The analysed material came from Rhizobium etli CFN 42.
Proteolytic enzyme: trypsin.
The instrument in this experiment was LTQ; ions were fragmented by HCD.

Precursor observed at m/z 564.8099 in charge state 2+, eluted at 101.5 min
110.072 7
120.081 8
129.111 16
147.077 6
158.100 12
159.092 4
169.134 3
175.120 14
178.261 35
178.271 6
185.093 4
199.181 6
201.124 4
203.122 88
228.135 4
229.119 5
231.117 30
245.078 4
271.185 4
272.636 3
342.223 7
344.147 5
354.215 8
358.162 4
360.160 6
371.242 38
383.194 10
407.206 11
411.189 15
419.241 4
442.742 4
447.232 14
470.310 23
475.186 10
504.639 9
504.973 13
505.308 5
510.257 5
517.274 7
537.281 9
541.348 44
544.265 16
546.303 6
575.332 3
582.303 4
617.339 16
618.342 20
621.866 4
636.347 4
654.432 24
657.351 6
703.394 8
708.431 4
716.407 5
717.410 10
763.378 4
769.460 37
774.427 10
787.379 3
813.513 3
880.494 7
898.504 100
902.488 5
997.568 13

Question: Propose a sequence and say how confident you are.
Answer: MVEDLAVPVR
Probability correct: 99%

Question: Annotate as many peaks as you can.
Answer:
898.504 → y8
203.122 → a2
541.348 → y5
371.242 → y3
769.460 → y7
231.117 → b2
654.432 → y6
470.310 → y4
175.120 → y1
997.568 → y9
475.186 → b4
354.215 → y3-NH3
880.494 → y8-H2O
360.160 → b3
229.119 → int. VE
344.147 → int. VED
358.162 → int. EDL
245.078 → int. ED
201.124 → int. VE-CO